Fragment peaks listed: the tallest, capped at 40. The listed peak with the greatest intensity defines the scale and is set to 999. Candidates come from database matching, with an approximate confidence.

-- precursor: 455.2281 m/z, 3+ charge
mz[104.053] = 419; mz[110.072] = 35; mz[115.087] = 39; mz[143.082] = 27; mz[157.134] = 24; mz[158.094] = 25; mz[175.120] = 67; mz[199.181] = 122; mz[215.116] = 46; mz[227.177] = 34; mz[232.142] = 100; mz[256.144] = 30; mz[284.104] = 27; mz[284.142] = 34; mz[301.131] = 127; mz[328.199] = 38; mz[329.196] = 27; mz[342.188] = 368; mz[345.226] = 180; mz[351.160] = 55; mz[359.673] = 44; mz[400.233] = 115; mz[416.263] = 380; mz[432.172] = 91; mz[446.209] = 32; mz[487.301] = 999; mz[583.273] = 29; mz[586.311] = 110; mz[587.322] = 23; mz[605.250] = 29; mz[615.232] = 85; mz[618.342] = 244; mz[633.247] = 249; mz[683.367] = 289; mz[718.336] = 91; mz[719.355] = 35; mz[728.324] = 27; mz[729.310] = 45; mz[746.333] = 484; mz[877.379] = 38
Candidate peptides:
1. YHMSNLMAAIGR (high, 99%)
PTMs: none | Chemical formula: C58H94N18O16S2 | Precursor error: +6.5 ppm | Bond coverage: 9 of 11 | Protein: Aminotransferase, DegT/DnrJ/EryC1/StrS family (DVU_0075, Q72FY8) | Precursor neutral mass: 1362.662 Da | Order taken from the database: Y1-H2, S4-N5
Interpreted peaks:
- y1, 175.120
- y2, 232.142
- y3, 345.226
- y4, 416.263
- y5, 487.301
- y6, 618.342
- b2, 301.131
- b3, 432.172
- b5, 633.247
- b6, 746.333
- b7, 877.379
- y1-NH3, 158.094
- y2-NH3, 215.116
- y3-NH3, 328.199
- b5-H2O, 615.232
- b6-H2O, 728.324
- b6-NH3, 729.310
- a5, 605.250
- a6, 718.336
- int AA-CO, 115.087
- int AA, 143.082
- int MSNL, 446.209
- immonium M, 104.053
- immonium H, 110.072
Probably mixed in: LLPWAGPR (2+, m/z 455.27): b2 227.177, y3 329.196, y4 400.233, y5 586.311, y6 683.367

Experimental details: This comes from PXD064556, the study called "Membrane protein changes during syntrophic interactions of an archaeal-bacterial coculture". The study covers Nitratidesulfovibrio vulgaris str. Hildenborough and Methanococcus maripaludis S2. The digestion used trypsin. Data were collected with HCD fragmentation on Orbitrap Exploris 480.